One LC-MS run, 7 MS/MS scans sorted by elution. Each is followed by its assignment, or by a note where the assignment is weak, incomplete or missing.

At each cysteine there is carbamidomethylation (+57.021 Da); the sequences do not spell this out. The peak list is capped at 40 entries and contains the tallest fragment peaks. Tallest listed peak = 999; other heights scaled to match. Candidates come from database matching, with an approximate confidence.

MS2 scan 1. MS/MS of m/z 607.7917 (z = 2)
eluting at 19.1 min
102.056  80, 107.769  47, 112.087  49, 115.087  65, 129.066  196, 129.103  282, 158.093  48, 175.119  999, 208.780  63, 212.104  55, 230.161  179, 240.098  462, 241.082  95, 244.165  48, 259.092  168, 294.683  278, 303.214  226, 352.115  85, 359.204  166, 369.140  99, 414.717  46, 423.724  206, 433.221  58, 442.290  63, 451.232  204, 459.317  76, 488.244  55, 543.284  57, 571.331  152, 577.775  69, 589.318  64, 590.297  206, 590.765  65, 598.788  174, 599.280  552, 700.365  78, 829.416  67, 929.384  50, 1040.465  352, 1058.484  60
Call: (pyro)-QQEEEERKR [0.99]
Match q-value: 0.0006
Peak annotations:
mz,ion
102.056,imm(E)
112.087,imm(R-NH3)
158.093,y1-NH3
175.119,y1
212.104,a2
240.098,b2
241.082,internal EE-H2O
259.092,internal EE
294.683,y4++
303.214,y2
352.115,b3-NH3
359.204,y5++
369.140,b3
414.717,y6-H2O++
423.724,y6++
442.290,y3-NH3
459.317,y3
488.244,y7++
571.331,y4-NH3
598.788,p-H2O++
599.280,p-NH3++
829.416,y6-NH3
1040.465,b8

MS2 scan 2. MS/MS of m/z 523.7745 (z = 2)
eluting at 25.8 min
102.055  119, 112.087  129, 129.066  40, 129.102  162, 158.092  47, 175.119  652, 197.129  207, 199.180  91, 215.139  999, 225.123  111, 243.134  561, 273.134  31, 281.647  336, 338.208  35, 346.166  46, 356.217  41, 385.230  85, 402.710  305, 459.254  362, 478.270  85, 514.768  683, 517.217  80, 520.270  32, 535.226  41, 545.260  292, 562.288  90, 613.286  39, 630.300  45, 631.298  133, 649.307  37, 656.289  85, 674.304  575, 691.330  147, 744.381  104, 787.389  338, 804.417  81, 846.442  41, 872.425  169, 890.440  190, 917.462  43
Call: ELIECARR [0.99]
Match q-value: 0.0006
Peak annotations:
mz,ion
102.055,a1
112.087,imm(R-NH3)
158.092,y1-NH3
175.119,y1
215.139,a2
225.123,b2-H2O
243.134,b2
273.134,y4-NH3++
281.647,y4++
338.208,b3-H2O
346.166,y5++
356.217,b3
385.230,y3-NH3
402.710,y6++
459.254,y7++
514.768,p-H2O++
517.217,internal ECAR
545.260,y4-NH3
562.288,y4
674.304,y5-NH3
691.330,y5
787.389,y6-NH3
804.417,y6
872.425,b7

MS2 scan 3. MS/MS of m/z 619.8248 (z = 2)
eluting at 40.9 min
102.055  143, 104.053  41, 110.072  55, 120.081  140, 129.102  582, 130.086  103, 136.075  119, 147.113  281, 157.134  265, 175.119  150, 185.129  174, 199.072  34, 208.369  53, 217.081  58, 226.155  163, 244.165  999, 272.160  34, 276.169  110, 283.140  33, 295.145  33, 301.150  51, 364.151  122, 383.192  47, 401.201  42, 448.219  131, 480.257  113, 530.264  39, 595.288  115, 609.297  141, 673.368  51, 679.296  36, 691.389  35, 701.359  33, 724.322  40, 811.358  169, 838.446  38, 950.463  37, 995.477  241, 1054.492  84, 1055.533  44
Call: ALSEFFKGDPK [0.99]
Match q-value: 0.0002
Peak annotations:
mz,ion
102.055,imm(E)
120.081,imm(F)
129.102,y1-H2O
130.086,y1-NH3
147.113,y1
157.134,a2
185.129,b2
199.072,internal SE-H2O
217.081,internal SE
226.155,y2-H2O
244.165,y2
272.160,b3
276.169,internal FK
295.145,internal FF
301.150,internal KGD
364.151,internal SEF
383.192,b4-H2O
401.201,b4
448.219,internal FKGD
480.257,internal FFKG
530.264,b5-H2O
673.368,y6-H2O
691.389,y6
838.446,y7
950.463,y8-NH3
995.477,b9

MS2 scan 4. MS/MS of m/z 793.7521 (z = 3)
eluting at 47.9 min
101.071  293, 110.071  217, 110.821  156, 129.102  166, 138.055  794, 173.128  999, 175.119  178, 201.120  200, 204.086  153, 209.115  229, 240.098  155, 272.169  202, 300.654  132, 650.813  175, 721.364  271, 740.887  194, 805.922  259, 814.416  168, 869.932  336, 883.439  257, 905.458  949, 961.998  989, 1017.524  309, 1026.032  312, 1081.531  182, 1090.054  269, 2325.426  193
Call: SLQQLAEERSQLLGSAHEVQR [0.90]
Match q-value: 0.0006
Peak annotations:
mz,ion
101.071,imm(Q)
110.071,imm(H)
173.128,a2
175.119,y1
201.120,b2
721.364,y6-H2O
740.887,y13++
869.932,y15++
883.439,y8
905.458,y16++
961.998,y17++
1017.524,y18-NH3++
1026.032,y18++
1081.531,y19-NH3++
1090.054,y19++

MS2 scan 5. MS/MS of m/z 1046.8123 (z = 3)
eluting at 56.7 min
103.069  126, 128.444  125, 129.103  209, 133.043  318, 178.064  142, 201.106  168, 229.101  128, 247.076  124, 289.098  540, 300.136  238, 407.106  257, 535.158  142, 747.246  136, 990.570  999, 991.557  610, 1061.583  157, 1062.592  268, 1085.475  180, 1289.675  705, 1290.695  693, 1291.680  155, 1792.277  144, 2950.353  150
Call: MDCQETPEGYKVM(ox)YTPMAPGNYLISVK [0.60]
Peak annotations:
mz,ion
129.103,y1-H2O
133.043,imm(C(cam))
247.076,b2
300.136,internal PMA
407.106,b3
535.158,b4
747.246,b6-H2O
990.570,y9
1061.583,y10
1289.675,y12

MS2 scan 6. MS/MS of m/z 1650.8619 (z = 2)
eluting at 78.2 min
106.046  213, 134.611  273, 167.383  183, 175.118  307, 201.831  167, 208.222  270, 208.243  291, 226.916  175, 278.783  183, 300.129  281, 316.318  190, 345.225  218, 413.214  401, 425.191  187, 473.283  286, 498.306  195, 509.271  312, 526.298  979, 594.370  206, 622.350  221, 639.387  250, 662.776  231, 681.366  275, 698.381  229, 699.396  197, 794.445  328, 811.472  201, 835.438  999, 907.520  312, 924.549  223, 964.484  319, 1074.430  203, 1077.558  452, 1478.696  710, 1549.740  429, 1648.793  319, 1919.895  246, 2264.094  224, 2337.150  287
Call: LINNAITALLSQEGDVVASNAELESQFQAVR [0.90]
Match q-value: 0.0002
Peak annotations:
mz,ion
175.118,y1
300.129,internal NNA
345.225,y3
413.214,internal INNA
473.283,y4
498.306,a5
509.271,b5-NH3
526.298,b5
622.350,b6-NH3
639.387,b6
794.445,b8-NH3
811.472,b8
835.438,y7
907.520,b9-NH3
924.549,b9
964.484,y8
1077.558,y9
1478.696,y13
1549.740,y14
2264.094,y21

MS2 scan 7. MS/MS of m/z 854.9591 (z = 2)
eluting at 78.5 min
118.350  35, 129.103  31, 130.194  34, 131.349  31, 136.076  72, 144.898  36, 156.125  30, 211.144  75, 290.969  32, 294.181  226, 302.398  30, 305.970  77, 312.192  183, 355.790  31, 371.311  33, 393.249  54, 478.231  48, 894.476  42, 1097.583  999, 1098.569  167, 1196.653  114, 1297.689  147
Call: KDPDRGYGAGVVTVFK [0.60]
Peak annotations:
mz,ion
129.103,y1-H2O
136.076,imm(Y)
294.181,y2
393.249,y3
1097.583,y11

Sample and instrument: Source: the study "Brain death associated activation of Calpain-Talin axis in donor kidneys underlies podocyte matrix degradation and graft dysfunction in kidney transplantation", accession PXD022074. Material from Homo sapiens was analysed. The protein sample was treated with trypsin for digestion. Spectra were acquired on Q Exactive HF.